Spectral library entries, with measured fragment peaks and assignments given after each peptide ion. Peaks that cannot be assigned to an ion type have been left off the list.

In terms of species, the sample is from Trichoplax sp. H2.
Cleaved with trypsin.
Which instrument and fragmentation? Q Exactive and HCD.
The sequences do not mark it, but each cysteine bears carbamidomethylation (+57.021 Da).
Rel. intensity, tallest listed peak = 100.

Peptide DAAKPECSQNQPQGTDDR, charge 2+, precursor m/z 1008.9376
159.08/16 = a2
175.12/45 = y1
187.07/29 = b2
200.14/78 = internal-AK
227.10/5 = internal-PE
258.11/14 = b3
290.15/60 = y2
386.21/9 = b4
405.17/7 = y3
563.24/26 = y5
788.35/79 = y7
816.34/8 = y14^2+
871.89/4 = y15-17^2+
880.39/16 = y15^2+
880.89/29 = y15^2+ 13C
915.91/8 = y16^2+
916.41/17 = y8
951.42/18 = y17^2+
951.93/23 = y17^2+ 13C
999.95/6 = parent-18^2+
1000.42/28 = parent-17^2+
1030.45/6 = y9
1158.53/5 = y10
1229.51/23 = b11
1245.55/6 = y11
1405.59/8 = y12
1534.61/6 = y13
1614.66/6 = y14-17
1631.68/100 = y14
Confidence in the match: 99%